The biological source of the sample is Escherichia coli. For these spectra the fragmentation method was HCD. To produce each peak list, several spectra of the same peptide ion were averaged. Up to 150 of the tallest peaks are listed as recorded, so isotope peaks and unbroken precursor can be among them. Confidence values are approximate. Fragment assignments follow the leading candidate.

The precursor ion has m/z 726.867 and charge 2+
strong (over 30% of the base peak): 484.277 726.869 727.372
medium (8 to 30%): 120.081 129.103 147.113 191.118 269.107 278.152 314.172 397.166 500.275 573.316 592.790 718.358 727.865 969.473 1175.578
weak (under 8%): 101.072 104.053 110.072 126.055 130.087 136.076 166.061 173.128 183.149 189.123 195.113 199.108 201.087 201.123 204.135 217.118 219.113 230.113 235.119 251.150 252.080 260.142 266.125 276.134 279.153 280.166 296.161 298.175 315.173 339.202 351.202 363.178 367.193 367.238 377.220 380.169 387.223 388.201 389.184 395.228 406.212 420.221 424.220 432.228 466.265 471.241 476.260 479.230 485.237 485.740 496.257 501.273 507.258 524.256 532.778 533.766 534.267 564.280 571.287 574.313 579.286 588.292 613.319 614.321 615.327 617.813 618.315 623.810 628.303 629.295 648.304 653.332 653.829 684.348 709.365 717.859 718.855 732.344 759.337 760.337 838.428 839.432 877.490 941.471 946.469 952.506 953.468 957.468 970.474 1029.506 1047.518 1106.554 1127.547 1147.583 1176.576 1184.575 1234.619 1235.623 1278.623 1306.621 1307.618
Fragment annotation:
mz,ion
147.113,y1 +K
278.152,y2 +M
406.212,y3 +Q
507.258,y4 +T
877.490,y7 +RLT
1106.554,y9 +ND
1234.619,y11 +GA
617.813,y11 2+
653.332,y12 2+ +A
219.113,b2 +FA
276.134,b3 +G
732.344,b7
946.469,b9 +LT
1047.518,b10 +T
524.256,b10 2+
1175.578,b11 +Q
588.292,b11 2+
1306.621,b12 +M
129.103,y1-H2O
130.087,y1-NH3
260.142,y2-H2O
388.201,y3-H2O
389.184,y3-NH3
1029.506,b10-H2O
579.286,b11-H2O 2+
191.118,a2
1147.583,a11
1278.623,a12
717.859,parent-H2O 2+
718.358,parent-NH3 2+
726.869,parent 2+
101.072,immonium Q
104.053,immonium M
120.081,immonium F
279.153,y2 isotope
618.315,y11 2+ isotope
653.829,y12 2+ isotope
718.855,parent-NH3 2+ isotope
727.372,parent 2+ isotope
727.865,parent 2+ 2nd isotope
1176.576,b11 isotope
1235.623,y11 isotope
1307.618,b12 isotope
Top candidate: FAGANDRLTTQMK
ID confidence: firm
Other candidates: none
PTMs: none | Elemental formula: C61H101N19O20S | Theoretical neutral mass: 1451.7191 Da | Matched intensity: 52% | Bonds covered: 10 of 12 | Source protein: Carbamoyl phosphate synthase large chain (carB, P00968) | Location: 367-379 | Residues the ladder does not order: N5-D6, L8-T9